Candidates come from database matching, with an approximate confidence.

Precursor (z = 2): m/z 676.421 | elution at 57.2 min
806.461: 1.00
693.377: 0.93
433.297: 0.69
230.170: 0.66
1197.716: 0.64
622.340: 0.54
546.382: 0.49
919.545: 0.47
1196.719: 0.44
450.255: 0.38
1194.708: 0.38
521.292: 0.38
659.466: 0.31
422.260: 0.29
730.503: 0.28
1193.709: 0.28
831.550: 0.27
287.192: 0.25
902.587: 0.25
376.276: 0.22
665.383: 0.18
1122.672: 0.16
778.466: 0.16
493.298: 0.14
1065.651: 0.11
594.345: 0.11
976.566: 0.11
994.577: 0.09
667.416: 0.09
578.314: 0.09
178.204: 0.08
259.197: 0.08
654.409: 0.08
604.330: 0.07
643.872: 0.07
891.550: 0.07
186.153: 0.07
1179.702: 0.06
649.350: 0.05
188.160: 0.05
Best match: [+229.1629]-GYATALIGK[+229.1629]
Chance of being right: 0.99
Modified residues: a TMT 6/10/11-plex tag on the N-terminus and a TMT 6/10/11-plex tag on K9; Elemental formula: C57[13C]8H108N12[15N]2O16; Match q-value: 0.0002; Protein: Steryl-sulfatase (Sts, P50427); Protein positions: 134-142; Species: Mus musculus; Observed mass: 1350.827 Da; Order not shown by the fragments: none
Explained peaks:
* 376.276 = y1
* 433.297 = y2
* 546.382 = y3
* 659.466 = y4
* 730.503 = y5
* 831.550 = y6
* 902.587 = y7
* 1065.651 = y8
* 287.192 = b1
* 450.255 = b2
* 521.292 = b3
* 622.340 = b4
* 693.377 = b5
* 806.461 = b6
* 919.545 = b7
* 976.566 = b8
* 604.330 = b4-18
* 259.197 = a1
* 422.260 = a2
* 493.298 = a3
* 594.345 = a4
* 665.383 = a5
* 778.466 = a6
* 891.550 = a7
* 667.416 = precursor-18^2
* 230.170 = tag ion

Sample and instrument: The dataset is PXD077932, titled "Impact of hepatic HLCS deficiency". The sample was sourced from Mus musculus. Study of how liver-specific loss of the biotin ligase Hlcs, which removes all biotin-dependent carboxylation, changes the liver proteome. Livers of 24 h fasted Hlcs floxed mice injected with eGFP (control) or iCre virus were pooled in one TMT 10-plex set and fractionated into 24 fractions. The sample: run type: fraction series; material: liver; genotype: Hlcs floxed; time: 24 h fasted; tmt mix: eGFP-injected control and iCre-injected Hlcs liver knockout; fraction: 12. For digestion, trypsin was used. These are HCD spectra acquired on Orbitrap Fusion Lumos.